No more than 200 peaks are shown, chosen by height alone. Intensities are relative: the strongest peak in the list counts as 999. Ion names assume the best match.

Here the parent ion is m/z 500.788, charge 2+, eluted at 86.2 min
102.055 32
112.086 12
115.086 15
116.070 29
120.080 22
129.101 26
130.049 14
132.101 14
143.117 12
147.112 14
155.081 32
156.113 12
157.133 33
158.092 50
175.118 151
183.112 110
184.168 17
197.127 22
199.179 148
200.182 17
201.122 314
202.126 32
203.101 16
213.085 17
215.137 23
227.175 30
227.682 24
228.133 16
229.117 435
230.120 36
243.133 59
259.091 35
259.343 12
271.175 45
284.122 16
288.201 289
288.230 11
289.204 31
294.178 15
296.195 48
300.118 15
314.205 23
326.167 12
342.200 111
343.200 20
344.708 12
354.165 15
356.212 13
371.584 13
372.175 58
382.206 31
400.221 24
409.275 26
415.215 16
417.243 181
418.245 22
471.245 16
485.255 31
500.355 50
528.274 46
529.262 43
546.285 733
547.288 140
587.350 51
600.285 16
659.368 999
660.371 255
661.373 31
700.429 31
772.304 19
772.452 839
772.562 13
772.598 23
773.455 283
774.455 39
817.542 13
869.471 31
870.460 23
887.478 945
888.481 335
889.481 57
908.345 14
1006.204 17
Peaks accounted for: y5+ = 659.368, y7+ = 887.478, y6+ = 772.452, y4+ = 546.285, b2+ = 229.117, y7+ iso1 = 888.481, a2+ = 201.122, y2+ = 288.201, y6+ iso1 = 773.455, y5+ iso1 = 660.371, y3+ = 417.243, y1+ = 175.118, int. II-CO = 199.179, y4+ iso1 = 547.288, b3+ = 342.200, int. IE = 243.133, int. IEE = 372.175, y7+ iso2 = 889.481, y1-NH3+ = 158.092, y4-H2O+ = 528.274, y2-NH3+ = 271.175, y4-NH3+ = 529.262, y6+ iso2 = 774.455, b2+ iso1 = 230.120, int. EE = 259.091, a2+ iso1 = 202.126, Imm-E = 102.055, int. IIEE = 485.255, y7-H2O+ = 869.471, y2+ iso1 = 289.204, y5+ iso2 = 661.373, int. II = 227.175, y3-NH3+ = 400.221, y7-NH3+ = 870.460, a3+ = 314.205, int. IE-CO = 215.137, y3+ iso1 = 418.245, b3+ iso1 = 343.200, int. II-CO iso1 = 200.182, int. DIIE = 471.245, int. IEE-H2O = 354.165, Imm-R-NH3 = 112.086
Assignment: IDIIEELR
Assignment confidence: 0.99
Alternatives: none
Mods: none | Chemical formula: C44H77N11O15 | Calculated monoisotopic mass: 999.5601 Da | Matched intensity: 88% | Cleavages seen: 7 of 7 | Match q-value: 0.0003 | Species: Blautia producta

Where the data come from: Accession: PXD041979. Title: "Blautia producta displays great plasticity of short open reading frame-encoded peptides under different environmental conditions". In terms of species, the sample is from Blautia producta ATCC 27340 = DSM 2950. Experimental condition: strain: DSM 2950; genome: CP039126; material: cells; time: exponential phase; medium: YCFA; extract: low-molecular-weight fraction, basic depletion (ACN/TEAB). The protease here was trypsin. Ions fragmented via HCD.